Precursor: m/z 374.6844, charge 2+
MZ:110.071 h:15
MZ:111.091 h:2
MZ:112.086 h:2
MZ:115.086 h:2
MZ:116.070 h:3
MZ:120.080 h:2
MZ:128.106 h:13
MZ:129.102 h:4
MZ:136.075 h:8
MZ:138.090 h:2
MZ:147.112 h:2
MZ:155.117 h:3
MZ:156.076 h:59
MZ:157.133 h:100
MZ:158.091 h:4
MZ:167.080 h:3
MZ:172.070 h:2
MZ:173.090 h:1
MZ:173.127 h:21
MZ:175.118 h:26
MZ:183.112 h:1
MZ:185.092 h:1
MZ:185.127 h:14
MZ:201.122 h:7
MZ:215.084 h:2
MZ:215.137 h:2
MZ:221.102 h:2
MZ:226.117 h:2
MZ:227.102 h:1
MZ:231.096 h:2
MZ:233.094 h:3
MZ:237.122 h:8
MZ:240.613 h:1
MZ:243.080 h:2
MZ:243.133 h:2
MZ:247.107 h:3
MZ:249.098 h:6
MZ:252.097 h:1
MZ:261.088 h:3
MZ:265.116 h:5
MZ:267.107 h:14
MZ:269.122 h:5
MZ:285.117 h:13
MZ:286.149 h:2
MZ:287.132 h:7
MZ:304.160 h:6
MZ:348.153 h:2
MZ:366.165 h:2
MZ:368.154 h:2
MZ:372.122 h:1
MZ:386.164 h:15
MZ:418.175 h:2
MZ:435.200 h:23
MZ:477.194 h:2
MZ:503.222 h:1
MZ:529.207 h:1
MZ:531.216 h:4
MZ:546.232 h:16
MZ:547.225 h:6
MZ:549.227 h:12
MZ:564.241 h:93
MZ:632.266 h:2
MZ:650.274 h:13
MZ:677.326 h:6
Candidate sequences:
1. ALDGNMK (prob. 55%)
2. something else (prob. 45%)
Precursor neutral mass: 747.354 Da
Explained peaks:
129.102 y1-H2O+
147.112 y1+
157.133 a2+
185.127 b2+
546.232 y5-H2O+
547.225 y5-NH3+
564.241 y5+
677.326 y6+

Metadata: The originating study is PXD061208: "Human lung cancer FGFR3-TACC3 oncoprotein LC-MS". The material is from Homo sapiens. Sample conditions: strain: A549; material: cell lysate immunoprecipitate; extract: anti-FLAG immunoprecipitation. Digestion: trypsin. The fragmentation method was HCD, and the measurements were made on Orbitrap Exploris 480.